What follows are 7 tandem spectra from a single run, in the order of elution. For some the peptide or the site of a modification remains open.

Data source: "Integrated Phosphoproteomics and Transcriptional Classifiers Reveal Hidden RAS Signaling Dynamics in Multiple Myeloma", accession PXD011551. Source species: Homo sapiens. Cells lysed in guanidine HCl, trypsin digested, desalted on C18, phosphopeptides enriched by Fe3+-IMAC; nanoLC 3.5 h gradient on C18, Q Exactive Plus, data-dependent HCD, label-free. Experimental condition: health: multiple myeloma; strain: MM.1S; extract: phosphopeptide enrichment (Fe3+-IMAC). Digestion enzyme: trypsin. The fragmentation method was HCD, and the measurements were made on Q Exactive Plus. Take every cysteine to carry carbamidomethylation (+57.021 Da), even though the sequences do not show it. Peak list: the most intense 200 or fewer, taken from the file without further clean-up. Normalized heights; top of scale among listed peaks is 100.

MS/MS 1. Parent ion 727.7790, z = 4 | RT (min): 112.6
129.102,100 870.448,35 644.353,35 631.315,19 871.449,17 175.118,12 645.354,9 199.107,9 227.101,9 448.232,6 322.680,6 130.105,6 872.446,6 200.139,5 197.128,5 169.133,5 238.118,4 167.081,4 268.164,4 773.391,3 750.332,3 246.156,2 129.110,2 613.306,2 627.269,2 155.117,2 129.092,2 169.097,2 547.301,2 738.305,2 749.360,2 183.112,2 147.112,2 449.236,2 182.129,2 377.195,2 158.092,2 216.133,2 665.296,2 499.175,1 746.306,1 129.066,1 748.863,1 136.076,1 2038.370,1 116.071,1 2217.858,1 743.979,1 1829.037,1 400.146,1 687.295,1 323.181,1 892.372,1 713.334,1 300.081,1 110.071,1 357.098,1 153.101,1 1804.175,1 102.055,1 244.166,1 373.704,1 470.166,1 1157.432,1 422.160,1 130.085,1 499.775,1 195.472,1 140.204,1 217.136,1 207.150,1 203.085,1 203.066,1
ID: KAPS[+79.9663]ASDS[+79.9663]DS[+79.9663]KADS[+79.9663]DGAKPEPVAMAR [less likely] or KAPS[+79.9663]AS[+79.9663]DSDS[+79.9663]KADS[+79.9663]DGAKPEPVAMAR [less likely] or KAPS[+79.9663]AS[+79.9663]DS[+79.9663]DSKADS[+79.9663]DGAKPEPVAMAR [less likely] or KAPSAS[+79.9663]DS[+79.9663]DS[+79.9663]KADS[+79.9663]DGAKPEPVAMAR [less likely]
The doubt is over which residue is modified.
Labelled peaks for the first candidate: 102.055 immonium E | 158.092 y1-NH3 | 175.118 y1 | 182.129 b2-H2O | 183.112 b2-NH3 | 200.139 b2 | 246.156 y2 | 268.164 PVA internal | 322.680 y6++ | 323.181 y6++ iso1 | 377.195 y3 | 448.232 y4 | 449.236 y4 iso1 | 499.775 y9++ | 547.301 y5 | 644.353 y6 | 645.354 y6 iso1 | 713.334 y14-H3PO4++ | 748.863 y15-H3PO4++ | 749.360 y15-H3PO4++ iso1 | 773.391 y7 | 870.448 y8 | 871.449 y8 iso1 | 872.446 y8 iso2

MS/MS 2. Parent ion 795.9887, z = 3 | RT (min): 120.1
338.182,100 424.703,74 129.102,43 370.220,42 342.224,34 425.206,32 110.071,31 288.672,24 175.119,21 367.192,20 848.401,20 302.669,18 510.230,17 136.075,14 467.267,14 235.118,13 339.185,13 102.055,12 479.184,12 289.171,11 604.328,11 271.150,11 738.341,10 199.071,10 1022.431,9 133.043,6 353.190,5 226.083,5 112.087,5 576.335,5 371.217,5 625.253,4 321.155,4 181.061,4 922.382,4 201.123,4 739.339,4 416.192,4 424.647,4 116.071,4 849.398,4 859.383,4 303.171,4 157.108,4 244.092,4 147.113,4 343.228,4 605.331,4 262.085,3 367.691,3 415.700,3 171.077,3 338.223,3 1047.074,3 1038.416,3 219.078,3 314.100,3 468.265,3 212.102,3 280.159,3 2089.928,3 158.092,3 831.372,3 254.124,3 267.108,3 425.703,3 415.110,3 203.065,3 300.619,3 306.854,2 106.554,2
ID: RNVPHEDICEDS[+79.9663]DIDGDYR picked at isotope +1 [almost certain]
Calculated mass: 2383.9376 Da; Matched intensity: 76%; Cleavages seen: 11 of 18; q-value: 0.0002
Labelled peaks: 102.055 immonium E | 110.071 immonium H | 112.087 immonium R-NH3 | 133.043 immonium C(cam) | 136.075 immonium Y | 157.108 y1-H2O | 158.092 y1-NH3 | 175.119 y1 | 235.118 PH internal | 254.124 b2-NH3 | 267.108 HE internal | 271.150 b2 | 302.669 b5++ | 303.171 b5++ iso1 | 321.155 y2-NH3 | 338.182 y2 | 339.185 y2 iso1 | 342.224 a3 | 343.228 a3 iso1 | 353.190 b3-NH3 | 367.192 b6++ | 367.691 b6++ iso1 | 370.220 b3 | 415.700 b7-H2O++ | 416.192 b7-NH3++ | 424.703 b7++ | 425.206 b7++ iso1 | 467.267 b4 | 479.184 PHED internal | 510.230 y4 | 576.335 a5 | 604.328 b5 | 605.331 b5 iso1 | 625.253 y5 | 738.341 y6 | 739.339 y6 iso1 | 831.372 b7-NH3 | 848.401 b7 | 849.398 b7 iso1 | 922.382 y8-H3PO4

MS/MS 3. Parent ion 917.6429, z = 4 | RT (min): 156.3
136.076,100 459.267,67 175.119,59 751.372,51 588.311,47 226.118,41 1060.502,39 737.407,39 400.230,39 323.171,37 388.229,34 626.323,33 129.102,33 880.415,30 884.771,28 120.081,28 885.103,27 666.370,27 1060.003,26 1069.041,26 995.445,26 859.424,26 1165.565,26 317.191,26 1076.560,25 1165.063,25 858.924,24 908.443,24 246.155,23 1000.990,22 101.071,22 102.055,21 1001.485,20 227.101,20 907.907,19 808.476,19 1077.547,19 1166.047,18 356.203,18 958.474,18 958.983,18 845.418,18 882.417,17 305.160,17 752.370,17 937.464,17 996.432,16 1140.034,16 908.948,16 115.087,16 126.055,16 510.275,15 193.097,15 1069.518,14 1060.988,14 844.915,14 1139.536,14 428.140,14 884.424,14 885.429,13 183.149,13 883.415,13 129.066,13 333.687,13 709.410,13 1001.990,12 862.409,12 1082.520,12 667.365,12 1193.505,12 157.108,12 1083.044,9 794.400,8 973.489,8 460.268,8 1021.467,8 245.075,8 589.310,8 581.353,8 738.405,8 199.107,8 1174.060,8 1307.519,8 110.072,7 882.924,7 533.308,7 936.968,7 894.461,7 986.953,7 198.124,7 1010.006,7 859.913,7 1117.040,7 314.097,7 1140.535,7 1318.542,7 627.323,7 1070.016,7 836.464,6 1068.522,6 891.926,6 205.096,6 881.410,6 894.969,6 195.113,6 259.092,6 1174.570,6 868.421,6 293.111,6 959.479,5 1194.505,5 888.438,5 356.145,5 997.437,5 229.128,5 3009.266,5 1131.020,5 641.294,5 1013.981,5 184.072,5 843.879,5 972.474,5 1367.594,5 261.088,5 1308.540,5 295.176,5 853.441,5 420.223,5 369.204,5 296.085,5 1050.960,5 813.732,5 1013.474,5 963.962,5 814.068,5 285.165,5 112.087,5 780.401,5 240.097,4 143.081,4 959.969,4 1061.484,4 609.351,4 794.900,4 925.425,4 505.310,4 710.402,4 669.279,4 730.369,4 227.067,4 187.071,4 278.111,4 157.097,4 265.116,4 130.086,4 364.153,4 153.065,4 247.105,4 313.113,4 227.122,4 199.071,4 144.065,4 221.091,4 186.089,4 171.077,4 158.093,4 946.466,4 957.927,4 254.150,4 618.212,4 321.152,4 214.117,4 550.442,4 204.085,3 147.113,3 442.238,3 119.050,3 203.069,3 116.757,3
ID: RQAPGVGAVGGGS[+79.9663]PEREEVGAGYNS[+79.9663]EDEYEAAAAR picked at isotope +1 [highly likely]
Calculated mass: 3665.5421 Da; Matched intensity: 56%; Cleavages seen: 18 of 34
Labelled peaks: 101.071 immonium Q | 102.055 immonium E | 112.087 immonium R-NH3 | 115.087 AA-CO internal | 129.066 GA internal | 129.102 GV-CO internal | 136.076 immonium Y | 143.081 AA internal | 157.097 GV internal | 157.108 y1-H2O | 158.093 y1-NH3 | 175.119 y1 | 186.089 GAG internal | 193.097 GY-CO internal | 199.107 PE-CO internal | 214.117 GVG internal | 221.091 GY internal | 226.118 APG internal | 227.067 ED-H2O internal | 227.101 PE internal | 227.122 APG internal iso1 | 229.128 y2-NH3 | 245.075 ED internal | 246.155 y2 | 254.150 PGV internal | 259.092 EE internal | 265.116 EY-CO internal | 278.111 YN internal | 285.165 b2 | 293.111 EY internal | 317.191 y3 | 333.687 b7++ | 356.203 b3 | 369.204 b8++ | 388.229 y4 | 442.238 y5-NH3 | 459.267 y5 | 460.268 y5 iso1 | 510.275 b5 | 581.353 a6 | 588.311 y6 | 589.310 y6 iso1 | 609.351 b6 | 666.370 b7 | 709.410 a8 | 737.407 b8 | 738.405 b8 iso1 | 751.372 y7 | 752.370 y7 iso1 | 794.400 b17-H3PO4++ | 794.900 b17-H3PO4++ iso1 | 808.476 a9 | 836.464 b9 | 858.924 b18-H3PO4++ | 859.424 b18-H3PO4++ iso1 | 862.409 y8-H2O | 880.415 y8 | 907.907 b18++ | 908.443 b19-H3PO4++ | 908.948 b19-H3PO4++ iso1 | 936.968 b20-H3PO4++ | 937.464 b20-H3PO4++ iso1 | 972.474 b21-H3PO4++ | 995.445 y9 | 1000.990 b22-H3PO4++ | 1001.485 b22-H3PO4++ iso1 | 1001.990 b22-H3PO4++ iso2 | 1021.467 b21++ | 1076.560 b13-H3PO4 | 1082.520 b23-H3PO4++ | 1139.536 b24-H3PO4++ | 1140.034 b24-H3PO4++ iso1 | 1140.535 b24-H3PO4++ iso2 | 1193.505 y11-H3PO4 | 1194.505 y11-H3PO4 iso1

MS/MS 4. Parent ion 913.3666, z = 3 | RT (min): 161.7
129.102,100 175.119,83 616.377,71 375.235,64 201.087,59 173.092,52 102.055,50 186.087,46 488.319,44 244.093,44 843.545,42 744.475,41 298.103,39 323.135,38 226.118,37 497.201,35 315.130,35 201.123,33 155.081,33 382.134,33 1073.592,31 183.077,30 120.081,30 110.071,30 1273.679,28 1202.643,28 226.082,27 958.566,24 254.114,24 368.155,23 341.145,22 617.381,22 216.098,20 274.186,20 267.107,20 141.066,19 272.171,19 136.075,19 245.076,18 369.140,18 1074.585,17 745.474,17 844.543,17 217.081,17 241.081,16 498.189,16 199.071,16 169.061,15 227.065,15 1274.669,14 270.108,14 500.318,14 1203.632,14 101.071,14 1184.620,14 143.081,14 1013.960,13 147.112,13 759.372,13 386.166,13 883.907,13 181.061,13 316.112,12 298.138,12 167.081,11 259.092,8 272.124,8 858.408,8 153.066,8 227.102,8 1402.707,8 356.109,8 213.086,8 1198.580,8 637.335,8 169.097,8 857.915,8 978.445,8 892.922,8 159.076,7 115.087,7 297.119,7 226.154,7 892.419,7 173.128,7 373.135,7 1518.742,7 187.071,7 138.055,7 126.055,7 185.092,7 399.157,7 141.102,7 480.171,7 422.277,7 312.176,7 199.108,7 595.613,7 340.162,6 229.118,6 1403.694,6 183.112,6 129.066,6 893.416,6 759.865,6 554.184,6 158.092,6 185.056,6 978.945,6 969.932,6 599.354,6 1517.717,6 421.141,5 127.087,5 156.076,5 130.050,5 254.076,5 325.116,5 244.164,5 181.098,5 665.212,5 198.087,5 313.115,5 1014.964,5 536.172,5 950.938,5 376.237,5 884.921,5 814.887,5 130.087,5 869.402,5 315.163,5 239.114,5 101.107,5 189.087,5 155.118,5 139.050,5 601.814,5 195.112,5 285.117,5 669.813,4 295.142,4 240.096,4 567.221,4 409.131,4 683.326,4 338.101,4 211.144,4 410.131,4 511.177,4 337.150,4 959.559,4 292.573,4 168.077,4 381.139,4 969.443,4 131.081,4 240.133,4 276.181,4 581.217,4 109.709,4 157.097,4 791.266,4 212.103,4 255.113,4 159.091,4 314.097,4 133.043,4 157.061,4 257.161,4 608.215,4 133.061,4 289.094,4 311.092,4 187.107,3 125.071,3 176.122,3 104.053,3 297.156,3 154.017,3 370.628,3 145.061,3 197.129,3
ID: EAANEAGDS[+79.9663]S[+79.9663]QDEAEDDVKQITVR picked at isotope +1 [almost certain]
Calculated mass: 2736.0801 Da; Matched intensity: 55%; Cleavages seen: 16 of 23; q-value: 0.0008
Labelled peaks: 101.071 immonium Q | 101.107 immonium K | 102.055 a1 | 115.087 AA-CO internal | 129.066 AG internal | 143.081 AA internal | 158.092 y1-NH3 | 173.092 a2 | 173.128 TV-CO internal | 175.119 y1 | 176.122 y1 iso1 | 183.077 b2-H2O | 183.112 TV-H2O internal | 186.087 AN internal | 201.087 b2 | 201.123 TV internal | 216.098 NE-CO internal | 217.081 DE-CO internal | 226.082 NE-H2O internal | 227.065 DE-H2O internal | 244.093 NE internal | 245.076 DE internal | 254.114 b3-H2O | 257.161 y2-NH3 | 272.124 b3 | 274.186 y2 | 297.119 ANE-H2O internal | 298.103 DEA-H2O internal | 315.130 ANE internal | 316.112 DEA internal | 368.155 b4-H2O | 369.140 b4-NH3 | 373.135 QDE internal | 375.235 y3 | 376.237 y3 iso1 | 386.166 b4 | 422.277 y7++ | 488.319 y4 | 497.201 b5-H2O | 498.189 b5-NH3 | 599.354 y5-NH3 | 601.814 y10++ | 616.377 y5 | 617.381 y5 iso1 | 637.335 y11++ | 744.475 y6 | 745.474 y6 iso1 | 759.372 y13++ | 814.887 y14-NH3++ | 843.545 y7 | 844.543 y7 iso1 | 857.915 y15-H3PO4++ | 958.566 y8 | 1073.592 y9 | 1184.620 y10-H2O | 1202.643 y10 | 1273.679 y11 | 1402.707 y12

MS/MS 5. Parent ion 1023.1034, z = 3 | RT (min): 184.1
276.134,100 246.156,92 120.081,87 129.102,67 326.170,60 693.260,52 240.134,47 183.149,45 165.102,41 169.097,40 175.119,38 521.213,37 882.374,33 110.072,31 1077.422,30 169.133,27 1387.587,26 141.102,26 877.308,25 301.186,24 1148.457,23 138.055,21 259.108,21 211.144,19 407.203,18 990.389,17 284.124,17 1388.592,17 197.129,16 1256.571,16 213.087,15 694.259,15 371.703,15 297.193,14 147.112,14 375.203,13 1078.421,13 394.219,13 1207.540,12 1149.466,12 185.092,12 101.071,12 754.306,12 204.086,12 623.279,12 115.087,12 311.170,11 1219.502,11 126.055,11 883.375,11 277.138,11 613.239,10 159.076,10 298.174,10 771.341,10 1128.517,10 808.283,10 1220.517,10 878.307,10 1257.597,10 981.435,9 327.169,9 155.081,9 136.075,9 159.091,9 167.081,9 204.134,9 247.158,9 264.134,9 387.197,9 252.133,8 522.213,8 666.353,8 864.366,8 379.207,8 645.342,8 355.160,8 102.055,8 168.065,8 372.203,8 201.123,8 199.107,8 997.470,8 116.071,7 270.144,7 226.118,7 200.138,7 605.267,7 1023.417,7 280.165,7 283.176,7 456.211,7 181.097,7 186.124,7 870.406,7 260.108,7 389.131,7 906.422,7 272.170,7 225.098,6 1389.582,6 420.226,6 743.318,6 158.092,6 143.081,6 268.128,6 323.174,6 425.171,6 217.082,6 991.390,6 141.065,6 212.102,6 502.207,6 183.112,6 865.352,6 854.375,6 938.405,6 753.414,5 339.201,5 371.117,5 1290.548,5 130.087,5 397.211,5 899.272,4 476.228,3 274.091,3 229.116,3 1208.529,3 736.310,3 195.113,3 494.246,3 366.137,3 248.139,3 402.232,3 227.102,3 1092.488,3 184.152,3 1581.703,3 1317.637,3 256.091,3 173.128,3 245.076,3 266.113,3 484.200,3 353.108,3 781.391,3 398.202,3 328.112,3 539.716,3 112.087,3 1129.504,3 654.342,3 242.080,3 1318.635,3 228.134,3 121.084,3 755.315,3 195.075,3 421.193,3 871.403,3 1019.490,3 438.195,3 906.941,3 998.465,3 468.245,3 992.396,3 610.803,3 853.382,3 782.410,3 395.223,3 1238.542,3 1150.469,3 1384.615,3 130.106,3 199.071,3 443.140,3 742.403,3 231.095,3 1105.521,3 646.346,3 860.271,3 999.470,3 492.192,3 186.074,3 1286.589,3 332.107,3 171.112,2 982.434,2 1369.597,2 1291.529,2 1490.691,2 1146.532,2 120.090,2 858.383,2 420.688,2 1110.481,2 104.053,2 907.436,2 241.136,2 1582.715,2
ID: FQVPTAHSEMQPLDPAAASIS[+79.9663]DGDCDAR picked at isotope +1 [highly likely]
Calculated mass: 3065.2896 Da; Matched intensity: 48%; Cleavages seen: 12 of 27
Labelled peaks: 101.071 immonium Q | 102.055 immonium E | 104.053 immonium M | 110.072 immonium H | 112.087 immonium R-NH3 | 120.081 immonium F | 121.084 immonium F iso1 | 158.092 y1-NH3 | 175.119 y1 | 181.097 y3++ | 240.134 PAA internal | 241.136 PAA internal iso1 | 246.156 y2 | 247.158 y2 iso1 | 248.139 a2 | 252.133 PTA-H2O internal | 259.108 b2-NH3 | 270.144 PTA internal | 276.134 b2 | 277.138 b2 iso1 | 280.165 VPT-H2O internal | 284.124 DPA internal | 298.174 VPT internal | 311.170 PAAA internal | 326.170 PLD internal | 339.201 QPL internal | 355.160 DPAA internal | 375.203 b3 | 398.202 PAAAS internal | 407.203 PTAH internal | 521.213 y4 | 522.213 y4 iso1 | 623.279 PTAHSE internal | 693.260 y6 | 694.259 y6 iso1 | 781.391 b7 | 808.283 y7 | 877.308 y8-H3PO4 | 878.307 y8-H3PO4 iso1 | 990.389 y9-H3PO4 | 991.390 y9-H3PO4 iso1 | 992.396 y9-H3PO4 iso2 | 997.470 b9 | 998.465 b9 iso1 | 999.470 b9 iso2 | 1077.422 y10-H3PO4 | 1078.421 y10-H3PO4 iso1 | 1128.517 b10 | 1148.457 y11-H3PO4 | 1149.466 y11-H3PO4 iso1 | 1150.469 y11-H3PO4 iso2 | 1219.502 y12-H3PO4 | 1256.571 b11 | 1290.548 y13-H3PO4 | 1387.587 y14-H3PO4 | 1388.592 y14-H3PO4 iso1

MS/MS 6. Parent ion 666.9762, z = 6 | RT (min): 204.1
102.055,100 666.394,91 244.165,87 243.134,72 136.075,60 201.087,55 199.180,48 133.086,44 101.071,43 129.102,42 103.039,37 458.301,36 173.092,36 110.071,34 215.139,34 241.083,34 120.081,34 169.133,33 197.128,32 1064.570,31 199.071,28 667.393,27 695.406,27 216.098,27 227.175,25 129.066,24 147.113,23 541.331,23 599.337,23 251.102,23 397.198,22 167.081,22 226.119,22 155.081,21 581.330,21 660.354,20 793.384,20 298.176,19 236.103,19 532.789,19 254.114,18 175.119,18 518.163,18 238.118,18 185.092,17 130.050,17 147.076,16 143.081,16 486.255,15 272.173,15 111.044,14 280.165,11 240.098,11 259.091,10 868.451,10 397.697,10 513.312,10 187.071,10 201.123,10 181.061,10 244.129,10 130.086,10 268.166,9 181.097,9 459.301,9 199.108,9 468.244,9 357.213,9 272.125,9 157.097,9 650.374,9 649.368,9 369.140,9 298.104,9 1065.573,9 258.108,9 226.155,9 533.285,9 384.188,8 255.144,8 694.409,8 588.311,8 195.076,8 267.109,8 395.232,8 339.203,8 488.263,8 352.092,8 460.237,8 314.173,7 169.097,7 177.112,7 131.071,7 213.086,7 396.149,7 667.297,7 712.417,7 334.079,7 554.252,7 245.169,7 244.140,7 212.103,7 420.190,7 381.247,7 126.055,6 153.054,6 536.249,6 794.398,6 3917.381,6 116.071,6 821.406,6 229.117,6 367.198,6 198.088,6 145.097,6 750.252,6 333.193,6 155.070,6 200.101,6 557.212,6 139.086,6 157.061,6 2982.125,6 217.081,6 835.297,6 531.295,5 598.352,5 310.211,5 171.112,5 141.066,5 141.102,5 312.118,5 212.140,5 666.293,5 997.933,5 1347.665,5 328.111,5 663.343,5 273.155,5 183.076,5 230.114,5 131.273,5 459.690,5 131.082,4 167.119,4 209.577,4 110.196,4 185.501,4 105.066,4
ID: LLTAAELLLDY[+79.9663]DTGSEEAEEGAESSQEPVAHTVSEPK picked at isotope +1 [more likely than not] or LLTAAELLLDYDTGS[+79.9663]EEAEEGAESSQEPVAHTVSEPK picked at isotope +1 [less likely] or LLTAAELLLDYDT[+79.9663]GSEEAEEGAESSQEPVAHTVSEPK picked at isotope +1 [less likely] or LLTAAELLLDYDTGSEEAEEGAES[+79.9663]SQEPVAHTVSEPK picked at isotope +1 [less likely]
The doubt is over which residue is modified.
Labelled peaks for the first candidate: 101.071 immonium Q | 102.055 immonium E | 110.071 immonium H | 129.102 y1-H2O | 130.086 y1-NH3 | 136.075 immonium Y | 147.113 y1 | 199.180 a2 | 226.119 TAA-H2O internal | 226.155 y2-H2O | 227.175 b2 | 240.098 EGA-H2O internal | 244.129 TAA internal | 244.165 y2 | 245.169 y2 iso1 | 254.114 AAE-H2O internal | 258.108 EGA internal | 268.166 PVA internal | 272.125 AAE internal | 310.211 b3-H2O | 314.173 AEL internal | 357.213 LTAA internal | 381.247 b4-H2O | 460.237 y4 | 532.789 y10++ | 533.285 y10++ iso1 | 581.330 b6-H2O | 588.311 y11-H2O++ | 599.337 b6 | 660.354 y6 | 694.409 b7-H2O | 695.406 b7-H2O iso1 | 712.417 b7 | 868.451 y8 | 1064.570 y10 | 1065.573 y10 iso1

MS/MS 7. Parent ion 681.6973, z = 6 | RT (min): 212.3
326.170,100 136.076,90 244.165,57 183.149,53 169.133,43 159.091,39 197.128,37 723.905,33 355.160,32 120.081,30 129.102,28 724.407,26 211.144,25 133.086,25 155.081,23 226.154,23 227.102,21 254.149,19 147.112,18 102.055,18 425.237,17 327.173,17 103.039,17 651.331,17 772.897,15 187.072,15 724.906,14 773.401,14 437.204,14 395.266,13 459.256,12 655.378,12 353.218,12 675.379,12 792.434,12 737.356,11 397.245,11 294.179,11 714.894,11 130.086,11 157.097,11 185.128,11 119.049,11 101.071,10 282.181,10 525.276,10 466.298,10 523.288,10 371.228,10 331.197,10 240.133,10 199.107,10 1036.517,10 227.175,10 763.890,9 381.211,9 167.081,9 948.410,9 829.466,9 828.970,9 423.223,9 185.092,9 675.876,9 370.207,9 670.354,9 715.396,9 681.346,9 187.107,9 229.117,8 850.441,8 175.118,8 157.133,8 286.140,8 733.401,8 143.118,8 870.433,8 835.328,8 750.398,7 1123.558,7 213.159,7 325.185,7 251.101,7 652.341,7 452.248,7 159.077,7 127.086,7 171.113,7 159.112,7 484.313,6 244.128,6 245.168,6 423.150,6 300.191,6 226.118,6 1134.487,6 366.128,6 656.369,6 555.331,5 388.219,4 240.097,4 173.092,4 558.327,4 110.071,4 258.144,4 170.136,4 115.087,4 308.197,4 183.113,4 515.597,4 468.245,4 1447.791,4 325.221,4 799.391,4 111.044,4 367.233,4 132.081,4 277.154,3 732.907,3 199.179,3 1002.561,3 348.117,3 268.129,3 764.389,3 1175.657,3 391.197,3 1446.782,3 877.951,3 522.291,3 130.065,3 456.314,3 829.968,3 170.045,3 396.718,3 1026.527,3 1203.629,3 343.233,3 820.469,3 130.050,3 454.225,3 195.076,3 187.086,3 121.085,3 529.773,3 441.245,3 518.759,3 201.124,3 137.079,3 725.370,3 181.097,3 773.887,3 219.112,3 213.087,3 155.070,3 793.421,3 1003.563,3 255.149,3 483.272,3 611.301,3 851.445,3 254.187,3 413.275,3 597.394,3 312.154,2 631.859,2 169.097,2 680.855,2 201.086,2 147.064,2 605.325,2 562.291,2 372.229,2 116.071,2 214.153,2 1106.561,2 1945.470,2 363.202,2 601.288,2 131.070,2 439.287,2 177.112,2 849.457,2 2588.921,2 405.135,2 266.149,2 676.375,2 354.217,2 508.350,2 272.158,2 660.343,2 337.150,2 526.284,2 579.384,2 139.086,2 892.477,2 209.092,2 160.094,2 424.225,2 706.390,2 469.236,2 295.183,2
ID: LASVLLYSDYGIGEVPVEPLDVPLPSTIRPAS[+79.9663]PVAGSPK picked at isotope +1 [more likely than not] or LASVLLYSDYGIGEVPVEPLDVPLPS[+79.9663]TIRPASPVAGSPK picked at isotope +1 [less likely] or LASVLLYSDYGIGEVPVEPLDVPLPST[+79.9663]IRPASPVAGSPK picked at isotope +1 [less likely]
The doubt is over which residue is modified.
Labelled peaks for the first candidate: 102.055 immonium E | 129.102 y1-H2O | 130.086 y1-NH3 | 136.076 immonium Y | 137.079 immonium Y iso1 | 147.112 y1 | 157.097 y3-H2O++ | 157.133 a2 | 185.128 b2 | 226.154 y2-H2O | 240.133 ASV-H2O internal | 244.165 y2 | 245.168 y2 iso1 | 254.149 b3-H2O | 258.144 ASV internal | 268.129 GEV-H2O internal | 272.158 b3 | 282.181 SVL-H2O internal | 286.140 GEV internal | 300.191 SVL internal | 308.197 PLP internal | 312.154 DVP internal | 325.185 PVAG internal | 326.170 EVP internal | 327.173 EVP internal iso1 | 331.197 y3 | 343.233 a4 | 348.117 YSD-H2O internal | 353.218 b4-H2O | 366.128 YSD internal | 370.207 y4-H2O | 371.228 b4 | 372.229 b4 iso1 | 388.219 y4 | 391.197 YGIG internal | 413.275 SVLL internal | 423.150 SDYG internal | 423.223 PVEP internal | 424.225 PVEP internal iso1 | 425.237 EVPV internal | 441.245 y5-H2O | 456.314 a5 | 459.256 y5 | 466.298 b5-H2O | 484.313 b5 | 515.597 y15+++ | 522.291 PLDVP internal | 558.327 y6 | 579.384 b6-H2O | 597.394 b6 | 631.859 y13-H3PO4++ | 651.331 PVEPLD internal | 652.341 PVEPLD internal iso1 | 655.378 y7 | 675.379 y14-H3PO4++ | 675.876 y14-H3PO4++ iso1 | 676.375 y14-H3PO4++ iso2 | 723.905 y15-H3PO4++ | 724.407 y15-H3PO4++ iso1 | 724.906 y15-H3PO4++ iso2 | 763.890 y15-H2O++ | 764.389 y15-H2O++ iso1 | 772.897 y15++ | 773.401 y15++ iso1 | 828.970 y17-H3PO4++ | 829.466 y17-H3PO4++ iso1 | 829.968 y17-H3PO4++ iso2